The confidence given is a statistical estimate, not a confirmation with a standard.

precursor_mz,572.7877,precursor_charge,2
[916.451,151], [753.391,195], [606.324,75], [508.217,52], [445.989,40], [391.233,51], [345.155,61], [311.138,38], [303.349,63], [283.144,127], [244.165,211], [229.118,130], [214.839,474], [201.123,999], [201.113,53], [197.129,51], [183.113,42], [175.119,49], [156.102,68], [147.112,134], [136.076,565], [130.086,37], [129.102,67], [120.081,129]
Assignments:
147.112,y1 +K
244.165,y2 +P
391.233,y3 +F
606.324,y5 +NT
753.391,y6 +F
916.451,y7 +Y
229.118,b2 +DI
129.102,y1-H2O
130.086,y1-NH3
201.123,a2
283.144,internal YF-CO
311.138,internal YF
120.081,immonium F
136.076,immonium Y
Top candidate: DIYFNTFPK
Match confidence: confident, 99%
Mods: none | Elemental formula: C56H77N11O15 | Theoretical neutral mass: 1143.5601 Da | Precursor error: +0.7 ppm | Bonds covered: 6 of 8 | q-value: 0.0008 | Precursor neutral mass: 1143.561 Da

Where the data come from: The biological material was derived from Nautilia sp. PV-1. Protein cleavage by trypsin. Acquisition instrument: Q Exactive HF.